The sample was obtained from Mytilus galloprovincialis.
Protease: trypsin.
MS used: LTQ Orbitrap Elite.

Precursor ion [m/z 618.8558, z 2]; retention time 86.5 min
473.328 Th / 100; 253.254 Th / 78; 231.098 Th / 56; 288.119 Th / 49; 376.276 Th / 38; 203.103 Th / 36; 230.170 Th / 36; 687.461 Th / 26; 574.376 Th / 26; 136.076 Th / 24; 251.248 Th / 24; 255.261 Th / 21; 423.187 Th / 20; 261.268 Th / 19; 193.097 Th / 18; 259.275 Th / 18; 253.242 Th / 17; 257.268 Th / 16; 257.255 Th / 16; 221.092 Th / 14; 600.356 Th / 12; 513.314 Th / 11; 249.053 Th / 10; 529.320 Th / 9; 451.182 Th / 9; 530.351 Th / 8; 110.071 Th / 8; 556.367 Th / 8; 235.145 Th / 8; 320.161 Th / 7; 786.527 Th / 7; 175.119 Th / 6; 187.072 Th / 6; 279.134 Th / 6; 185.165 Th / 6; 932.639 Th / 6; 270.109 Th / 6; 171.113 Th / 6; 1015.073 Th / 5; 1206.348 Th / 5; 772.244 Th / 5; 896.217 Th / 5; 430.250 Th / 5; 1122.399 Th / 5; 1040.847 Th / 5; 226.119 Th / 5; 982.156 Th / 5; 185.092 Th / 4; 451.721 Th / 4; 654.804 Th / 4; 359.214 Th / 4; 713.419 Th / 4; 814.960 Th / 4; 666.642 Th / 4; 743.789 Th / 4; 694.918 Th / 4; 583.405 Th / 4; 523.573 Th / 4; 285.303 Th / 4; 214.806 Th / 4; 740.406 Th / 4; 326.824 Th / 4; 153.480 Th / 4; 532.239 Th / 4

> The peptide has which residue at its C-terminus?
K, that is, lysine.

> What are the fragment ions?
473.33 [y2]; 231.10 [b2]; 288.12 [b3]; 376.28 [y1]; 203.10 [a2]; 230.17 [whole tag]; 687.46 [y4]; 574.38 [y3]; 136.08 [immonium Y]; 423.19 [a4]; 193.10 [int(GY-CO)]; 221.09 [int(GY)]; 451.18 [b4]; 556.37 [y3-H2O]; 320.16 [int(GYV)]; 786.53 [y5]; 187.07 [int(EG)]; 270.11 [b3-H2O]; 532.24 [b5-H2O]

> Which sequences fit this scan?
TEGYVITPK[TMT6plex] (99%)

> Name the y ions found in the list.
y1, y2, y3, y4 and y5.